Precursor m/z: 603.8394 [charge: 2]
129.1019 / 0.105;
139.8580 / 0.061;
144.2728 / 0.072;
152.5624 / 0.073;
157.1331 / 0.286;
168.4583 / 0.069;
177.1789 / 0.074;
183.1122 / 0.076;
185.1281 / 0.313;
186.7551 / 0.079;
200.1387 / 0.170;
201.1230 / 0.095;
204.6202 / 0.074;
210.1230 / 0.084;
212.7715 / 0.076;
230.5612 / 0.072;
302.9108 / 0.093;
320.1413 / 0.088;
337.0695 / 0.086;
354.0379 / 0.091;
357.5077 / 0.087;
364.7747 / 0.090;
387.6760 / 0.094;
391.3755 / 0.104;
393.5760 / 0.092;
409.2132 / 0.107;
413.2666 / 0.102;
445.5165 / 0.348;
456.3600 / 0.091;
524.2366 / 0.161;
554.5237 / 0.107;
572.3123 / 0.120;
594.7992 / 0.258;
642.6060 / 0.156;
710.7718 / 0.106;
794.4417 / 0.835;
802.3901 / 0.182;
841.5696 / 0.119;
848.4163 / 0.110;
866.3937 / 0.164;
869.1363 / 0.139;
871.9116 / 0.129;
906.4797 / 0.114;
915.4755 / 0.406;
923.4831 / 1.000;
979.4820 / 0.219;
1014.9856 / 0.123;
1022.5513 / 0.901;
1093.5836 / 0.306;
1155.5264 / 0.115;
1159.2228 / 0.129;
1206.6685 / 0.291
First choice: IAVEGVDTFKK
Estimated probability: 0.90
Mods: none | Formula: C55H91N13O17 | Matched intensity: 43% | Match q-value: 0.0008
Fragment annotation:
y(7) 794.4417
y(8) 923.4831
y(9) 1022.5513
y(10) 1093.5836
b(2) 185.1281
y(1)-H2O 129.1019
a(2) 157.1331
precursor 1206.6685

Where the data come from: Sample source (organism): Arabidopsis thaliana. Recorded for this sample: strain: Col-0; extract: anti-YFP co-immunoprecipitate. Protease used: trypsin. Analysis was carried out on Q Exactive. Where isotope peaks gave a fragment's charge, it was converted to its singly charged m/z.